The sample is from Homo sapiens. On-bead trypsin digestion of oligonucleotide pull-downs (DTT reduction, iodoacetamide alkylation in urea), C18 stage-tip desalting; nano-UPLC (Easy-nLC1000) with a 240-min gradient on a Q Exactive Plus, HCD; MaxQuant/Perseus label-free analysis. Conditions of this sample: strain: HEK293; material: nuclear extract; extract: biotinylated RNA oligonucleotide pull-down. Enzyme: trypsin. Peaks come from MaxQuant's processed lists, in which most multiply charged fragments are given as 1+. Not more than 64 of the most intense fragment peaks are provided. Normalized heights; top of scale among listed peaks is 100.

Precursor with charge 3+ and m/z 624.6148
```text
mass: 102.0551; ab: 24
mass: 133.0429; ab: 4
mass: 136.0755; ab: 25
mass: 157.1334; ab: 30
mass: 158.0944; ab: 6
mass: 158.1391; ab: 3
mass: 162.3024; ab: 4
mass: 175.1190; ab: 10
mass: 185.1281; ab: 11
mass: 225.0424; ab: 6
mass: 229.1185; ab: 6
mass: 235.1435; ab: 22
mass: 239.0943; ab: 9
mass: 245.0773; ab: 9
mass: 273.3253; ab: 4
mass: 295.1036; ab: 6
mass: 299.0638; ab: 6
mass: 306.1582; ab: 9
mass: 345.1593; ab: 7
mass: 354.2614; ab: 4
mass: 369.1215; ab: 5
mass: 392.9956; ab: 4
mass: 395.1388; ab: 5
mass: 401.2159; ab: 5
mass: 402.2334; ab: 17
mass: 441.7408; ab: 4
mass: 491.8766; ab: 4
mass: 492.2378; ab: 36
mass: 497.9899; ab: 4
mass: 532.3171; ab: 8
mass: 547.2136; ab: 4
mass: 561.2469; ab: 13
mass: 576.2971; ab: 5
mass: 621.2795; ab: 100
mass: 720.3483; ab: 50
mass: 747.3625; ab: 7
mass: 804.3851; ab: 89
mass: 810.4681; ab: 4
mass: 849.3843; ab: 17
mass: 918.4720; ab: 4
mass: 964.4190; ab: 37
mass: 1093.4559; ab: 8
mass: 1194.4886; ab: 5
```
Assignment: ALC(cam)SFVTEDEVEWMR
ID confidence: 99%
Monoisotopic mass: 1870.8230 Da; Precursor mass error: -0.2 ppm; Bond coverage: 10 of 14; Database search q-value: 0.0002; Source protein: Small ribosomal subunit protein uS9m (MRPS9, P82933); Residues: 351-365; Organism: Homo sapiens; Measured neutral mass: 1870.823 Da; Order not fixed by the main ion series: A1-L2, S4-T7
Peak labels: 621.28 -> y4; 720.35 -> y5; 964.42 -> y7; 492.24 -> y3; 157.13 -> a2; 102.06 -> imm. E; 849.38 -> y6; 561.25 -> b5-H2O; 185.13 -> b2; 175.12 -> y1; 306.16 -> y2; 245.08 -> internal ED; 1093.46 -> y8; 345.16 -> b3; 158.09 -> y1-NH3; 229.12 -> internal EV; 395.14 -> internal C(cam)SF; 133.04 -> imm. C(cam)